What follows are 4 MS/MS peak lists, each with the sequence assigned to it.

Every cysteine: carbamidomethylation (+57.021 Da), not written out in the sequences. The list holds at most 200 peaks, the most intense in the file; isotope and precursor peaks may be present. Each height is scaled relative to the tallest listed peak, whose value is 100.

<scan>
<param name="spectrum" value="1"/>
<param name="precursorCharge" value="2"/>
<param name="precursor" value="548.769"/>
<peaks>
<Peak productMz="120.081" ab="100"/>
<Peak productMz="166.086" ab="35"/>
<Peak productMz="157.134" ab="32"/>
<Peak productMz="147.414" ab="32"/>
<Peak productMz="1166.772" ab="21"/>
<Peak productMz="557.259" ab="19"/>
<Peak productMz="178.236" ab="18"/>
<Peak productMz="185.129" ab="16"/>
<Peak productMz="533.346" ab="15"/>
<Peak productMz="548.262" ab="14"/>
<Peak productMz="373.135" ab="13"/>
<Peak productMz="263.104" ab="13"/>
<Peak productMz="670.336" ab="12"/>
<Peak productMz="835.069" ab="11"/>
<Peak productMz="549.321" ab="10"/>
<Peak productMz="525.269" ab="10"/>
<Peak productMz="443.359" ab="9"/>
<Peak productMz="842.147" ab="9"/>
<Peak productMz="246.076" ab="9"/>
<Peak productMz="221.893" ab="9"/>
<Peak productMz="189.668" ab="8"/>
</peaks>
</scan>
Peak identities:
ion	m/z
imm. F	120.081
a2	157.134
y1	166.086
b2	185.129
y2-NH3	263.104
EEN internal	373.135
b5	557.259
b6	670.336
Leading candidate: AIEENLFNF, firm
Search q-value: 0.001

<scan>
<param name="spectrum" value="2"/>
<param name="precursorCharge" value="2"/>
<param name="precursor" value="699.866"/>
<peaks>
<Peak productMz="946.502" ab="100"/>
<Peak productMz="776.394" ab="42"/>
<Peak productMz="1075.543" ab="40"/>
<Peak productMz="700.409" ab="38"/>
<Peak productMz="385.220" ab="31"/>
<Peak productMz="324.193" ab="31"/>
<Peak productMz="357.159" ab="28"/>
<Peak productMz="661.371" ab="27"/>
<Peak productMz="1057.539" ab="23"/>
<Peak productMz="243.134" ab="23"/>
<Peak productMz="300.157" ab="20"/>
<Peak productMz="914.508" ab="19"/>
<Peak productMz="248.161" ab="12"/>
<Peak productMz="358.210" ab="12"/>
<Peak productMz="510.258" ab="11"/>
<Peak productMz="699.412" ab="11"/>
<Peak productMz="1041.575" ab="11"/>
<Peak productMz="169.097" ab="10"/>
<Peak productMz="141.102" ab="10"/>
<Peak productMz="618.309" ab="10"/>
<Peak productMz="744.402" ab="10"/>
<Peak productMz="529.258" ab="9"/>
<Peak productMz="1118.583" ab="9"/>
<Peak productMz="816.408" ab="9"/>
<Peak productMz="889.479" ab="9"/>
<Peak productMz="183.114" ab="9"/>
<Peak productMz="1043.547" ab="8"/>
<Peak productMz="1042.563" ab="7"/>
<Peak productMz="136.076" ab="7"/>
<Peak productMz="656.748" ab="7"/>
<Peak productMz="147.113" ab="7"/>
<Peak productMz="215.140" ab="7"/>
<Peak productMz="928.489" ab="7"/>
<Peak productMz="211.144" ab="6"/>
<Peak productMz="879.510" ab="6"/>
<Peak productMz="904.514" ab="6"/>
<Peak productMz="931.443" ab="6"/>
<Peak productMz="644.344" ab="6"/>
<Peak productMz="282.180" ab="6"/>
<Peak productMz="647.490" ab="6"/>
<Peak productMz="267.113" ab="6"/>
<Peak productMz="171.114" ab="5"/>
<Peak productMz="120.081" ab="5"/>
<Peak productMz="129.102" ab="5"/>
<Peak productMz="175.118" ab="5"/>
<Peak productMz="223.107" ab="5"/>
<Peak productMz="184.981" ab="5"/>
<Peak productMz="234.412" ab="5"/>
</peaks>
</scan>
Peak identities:
ion	m/z
y1-H2O	129.102
imm. Y	136.076
y1	147.113
GL internal	171.114
a2	183.114
LE-CO internal	215.140
LE internal	243.134
y2	248.161
LEG internal	300.157
b3	324.193
y3	385.220
b5	510.258
b11-NH3++	618.309
y11++	644.344
y5	661.371
y6	776.394
y7	889.479
y8-H2O	928.489
y8	946.502
y9-H2O	1057.539
y9	1075.543
Leading candidate: (pyro)-QVLEGLDYLHTK, firm
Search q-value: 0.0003

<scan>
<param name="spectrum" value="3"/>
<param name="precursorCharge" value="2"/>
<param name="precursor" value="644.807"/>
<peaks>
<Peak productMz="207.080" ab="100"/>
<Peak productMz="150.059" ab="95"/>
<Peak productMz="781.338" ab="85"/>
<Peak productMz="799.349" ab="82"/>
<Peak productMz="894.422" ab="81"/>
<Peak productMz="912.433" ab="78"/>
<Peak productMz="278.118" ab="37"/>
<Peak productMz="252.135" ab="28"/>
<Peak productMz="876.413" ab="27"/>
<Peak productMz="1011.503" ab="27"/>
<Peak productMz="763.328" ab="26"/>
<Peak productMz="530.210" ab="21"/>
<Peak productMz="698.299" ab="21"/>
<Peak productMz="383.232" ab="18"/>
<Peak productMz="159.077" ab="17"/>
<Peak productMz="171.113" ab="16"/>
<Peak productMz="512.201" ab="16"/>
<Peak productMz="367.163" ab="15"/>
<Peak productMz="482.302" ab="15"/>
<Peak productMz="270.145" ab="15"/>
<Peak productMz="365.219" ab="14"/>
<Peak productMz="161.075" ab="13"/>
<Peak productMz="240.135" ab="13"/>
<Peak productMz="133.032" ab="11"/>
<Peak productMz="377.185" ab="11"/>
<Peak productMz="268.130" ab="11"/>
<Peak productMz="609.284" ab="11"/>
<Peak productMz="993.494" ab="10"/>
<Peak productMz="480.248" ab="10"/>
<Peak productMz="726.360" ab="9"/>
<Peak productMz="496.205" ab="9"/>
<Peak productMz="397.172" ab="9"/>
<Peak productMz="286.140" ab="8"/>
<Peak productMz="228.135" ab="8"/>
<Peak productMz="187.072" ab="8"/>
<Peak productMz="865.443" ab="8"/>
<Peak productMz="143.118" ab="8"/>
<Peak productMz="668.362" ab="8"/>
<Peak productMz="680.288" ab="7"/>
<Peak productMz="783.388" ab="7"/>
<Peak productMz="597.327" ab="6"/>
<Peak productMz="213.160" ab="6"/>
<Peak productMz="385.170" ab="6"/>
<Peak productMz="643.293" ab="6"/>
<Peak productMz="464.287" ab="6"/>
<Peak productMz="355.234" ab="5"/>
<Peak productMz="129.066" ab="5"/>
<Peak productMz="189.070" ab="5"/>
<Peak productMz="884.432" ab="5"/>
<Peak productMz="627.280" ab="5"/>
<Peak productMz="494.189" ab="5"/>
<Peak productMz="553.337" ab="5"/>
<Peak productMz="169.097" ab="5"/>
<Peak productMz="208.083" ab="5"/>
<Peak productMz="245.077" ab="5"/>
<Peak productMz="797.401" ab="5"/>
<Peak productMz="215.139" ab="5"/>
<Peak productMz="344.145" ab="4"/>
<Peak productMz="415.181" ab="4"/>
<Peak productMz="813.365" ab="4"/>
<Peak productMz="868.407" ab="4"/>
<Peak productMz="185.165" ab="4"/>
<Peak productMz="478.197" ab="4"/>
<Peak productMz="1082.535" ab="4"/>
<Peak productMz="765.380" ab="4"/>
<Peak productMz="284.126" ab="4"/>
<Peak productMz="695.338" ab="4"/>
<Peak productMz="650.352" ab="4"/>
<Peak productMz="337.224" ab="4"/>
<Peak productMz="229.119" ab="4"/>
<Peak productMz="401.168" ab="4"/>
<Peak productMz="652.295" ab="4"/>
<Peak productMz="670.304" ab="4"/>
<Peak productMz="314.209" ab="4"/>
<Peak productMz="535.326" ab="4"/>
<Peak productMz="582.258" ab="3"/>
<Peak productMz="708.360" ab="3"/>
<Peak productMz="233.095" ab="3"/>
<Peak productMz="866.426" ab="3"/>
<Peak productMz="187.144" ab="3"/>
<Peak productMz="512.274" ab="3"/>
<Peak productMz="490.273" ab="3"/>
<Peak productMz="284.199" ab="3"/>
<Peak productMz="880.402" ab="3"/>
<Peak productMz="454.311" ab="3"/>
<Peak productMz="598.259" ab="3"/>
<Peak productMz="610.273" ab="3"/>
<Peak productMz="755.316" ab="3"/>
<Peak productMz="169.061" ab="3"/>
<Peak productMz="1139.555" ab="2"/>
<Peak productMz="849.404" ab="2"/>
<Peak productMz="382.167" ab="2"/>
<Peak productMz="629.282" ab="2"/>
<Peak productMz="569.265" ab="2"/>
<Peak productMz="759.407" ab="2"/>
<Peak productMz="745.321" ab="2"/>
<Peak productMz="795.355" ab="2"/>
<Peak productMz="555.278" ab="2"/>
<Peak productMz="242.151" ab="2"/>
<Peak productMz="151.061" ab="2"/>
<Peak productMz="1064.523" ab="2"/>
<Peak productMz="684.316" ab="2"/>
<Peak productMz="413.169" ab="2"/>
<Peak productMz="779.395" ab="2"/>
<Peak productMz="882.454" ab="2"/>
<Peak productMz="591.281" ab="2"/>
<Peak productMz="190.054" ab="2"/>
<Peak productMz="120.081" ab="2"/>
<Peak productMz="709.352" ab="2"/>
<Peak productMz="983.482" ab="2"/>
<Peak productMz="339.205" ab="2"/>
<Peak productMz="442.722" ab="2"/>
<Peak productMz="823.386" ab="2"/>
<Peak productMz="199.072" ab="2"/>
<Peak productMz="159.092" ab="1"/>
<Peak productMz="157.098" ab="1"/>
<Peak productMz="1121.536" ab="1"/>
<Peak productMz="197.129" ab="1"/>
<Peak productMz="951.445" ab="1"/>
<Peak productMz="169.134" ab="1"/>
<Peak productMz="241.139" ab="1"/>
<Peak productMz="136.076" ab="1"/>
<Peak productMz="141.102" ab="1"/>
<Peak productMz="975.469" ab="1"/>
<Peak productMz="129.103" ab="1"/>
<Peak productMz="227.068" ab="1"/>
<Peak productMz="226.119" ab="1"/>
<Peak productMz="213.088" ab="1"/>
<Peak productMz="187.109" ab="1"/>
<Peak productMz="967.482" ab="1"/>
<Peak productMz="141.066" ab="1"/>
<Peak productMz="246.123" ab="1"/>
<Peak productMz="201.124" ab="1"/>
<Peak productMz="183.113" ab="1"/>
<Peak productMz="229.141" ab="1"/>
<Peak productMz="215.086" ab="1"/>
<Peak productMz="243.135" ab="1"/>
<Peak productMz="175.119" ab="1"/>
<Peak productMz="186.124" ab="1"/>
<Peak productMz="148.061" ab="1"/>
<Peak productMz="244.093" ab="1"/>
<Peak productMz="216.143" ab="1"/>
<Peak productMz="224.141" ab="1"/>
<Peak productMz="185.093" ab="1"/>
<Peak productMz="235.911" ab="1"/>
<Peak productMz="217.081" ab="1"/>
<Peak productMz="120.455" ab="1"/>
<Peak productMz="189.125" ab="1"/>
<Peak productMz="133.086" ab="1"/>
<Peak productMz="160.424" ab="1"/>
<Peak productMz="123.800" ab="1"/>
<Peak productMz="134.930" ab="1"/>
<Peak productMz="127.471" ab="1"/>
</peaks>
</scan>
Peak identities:
ion	m/z
AG internal	129.066
GV-CO internal	129.103
PA-CO internal	141.102
VA-CO internal	143.118
y1	150.059
y1 13C	151.061
GV internal	157.098
a2	159.077
b2-H2O	169.061
PA internal	169.097
VA internal	171.113
DP-CO internal	185.093
IV-CO internal	185.165
b2	187.072
TI-CO internal	187.144
y2-H2O	189.070
TI-H2O internal	197.129
VE-CO internal	201.124
y2	207.080
y2 13C	208.083
DP internal	213.088
IV internal	213.160
TI internal	215.139
TI internal 13C	216.143
ED-CO internal	217.081
ED-H2O internal	227.068
VAG internal	228.135
VE internal	229.119
VAG internal 13C	229.141
ED internal	245.077
PAT-H2O internal	252.135
b3-H2O	268.130
PAT internal	270.145
y3	278.118
DPA internal	284.126
IVA internal	284.199
b3	286.140
TIV internal	314.209
VED internal	344.145
y4	377.185
PATI internal	383.232
DPAT internal	385.170
b4-H2O	397.172
GVED internal	401.168
EDPA internal	413.169
b4	415.181
PATIV internal	482.302
y5	490.273
b5-H2O	512.201
b5	530.210
PATIVA internal	553.337
a7	670.304
b7-H2O	680.288
b7	698.299
y8	759.407
b8-H2O	781.338
b8	799.349
a9	884.432
b9-H2O	894.422
b9	912.433
b10-H2O	993.494
b10	1011.503
b11-H2O	1064.523
b11	1082.535
b12	1139.555
Leading candidate: EGVEDPATIVAGM, firm
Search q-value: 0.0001

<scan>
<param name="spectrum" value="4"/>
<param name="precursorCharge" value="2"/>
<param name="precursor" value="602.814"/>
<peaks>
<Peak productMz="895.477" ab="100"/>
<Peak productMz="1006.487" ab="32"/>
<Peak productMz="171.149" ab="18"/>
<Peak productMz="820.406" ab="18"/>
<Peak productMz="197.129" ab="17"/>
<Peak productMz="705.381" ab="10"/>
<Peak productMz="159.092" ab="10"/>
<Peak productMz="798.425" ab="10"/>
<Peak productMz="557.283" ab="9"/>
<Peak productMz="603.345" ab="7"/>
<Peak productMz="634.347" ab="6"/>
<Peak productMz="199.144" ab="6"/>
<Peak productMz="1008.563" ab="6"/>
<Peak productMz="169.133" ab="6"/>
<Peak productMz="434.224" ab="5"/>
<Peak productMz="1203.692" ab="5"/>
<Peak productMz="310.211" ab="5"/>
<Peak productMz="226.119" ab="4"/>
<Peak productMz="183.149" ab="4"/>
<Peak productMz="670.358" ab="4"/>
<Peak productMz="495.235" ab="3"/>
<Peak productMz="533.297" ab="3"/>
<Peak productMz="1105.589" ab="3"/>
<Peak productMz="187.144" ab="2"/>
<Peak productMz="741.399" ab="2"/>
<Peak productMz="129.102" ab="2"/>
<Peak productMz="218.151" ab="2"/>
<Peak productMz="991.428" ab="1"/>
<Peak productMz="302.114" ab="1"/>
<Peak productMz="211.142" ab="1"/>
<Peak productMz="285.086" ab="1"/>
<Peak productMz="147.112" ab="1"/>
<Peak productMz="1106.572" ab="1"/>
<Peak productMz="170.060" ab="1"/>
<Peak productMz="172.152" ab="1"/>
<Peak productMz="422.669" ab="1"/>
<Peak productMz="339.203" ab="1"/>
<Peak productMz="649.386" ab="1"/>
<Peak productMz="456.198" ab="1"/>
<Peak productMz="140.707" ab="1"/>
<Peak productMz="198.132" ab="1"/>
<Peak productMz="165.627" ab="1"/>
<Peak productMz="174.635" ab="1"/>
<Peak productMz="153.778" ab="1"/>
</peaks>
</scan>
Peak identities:
ion	m/z
y1-H2O	129.102
y1	147.112
imm. W	159.092
a2	171.149
a2 13C	172.152
b2	199.144
y2	218.151
y4	434.224
y9-NH3++	495.235
y5	533.297
y6	634.347
y7	705.381
y8	820.406
y9	1006.487
Leading candidate: VVWDATVSEAK, firm
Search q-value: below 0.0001

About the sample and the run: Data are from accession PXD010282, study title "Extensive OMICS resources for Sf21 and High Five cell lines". Species listed for the study: Spodoptera frugiperda and Trichoplusia ni. Proteolysis was carried out with trypsin. Peaks come from MaxQuant's processed lists, in which most multiply charged fragments are given as 1+.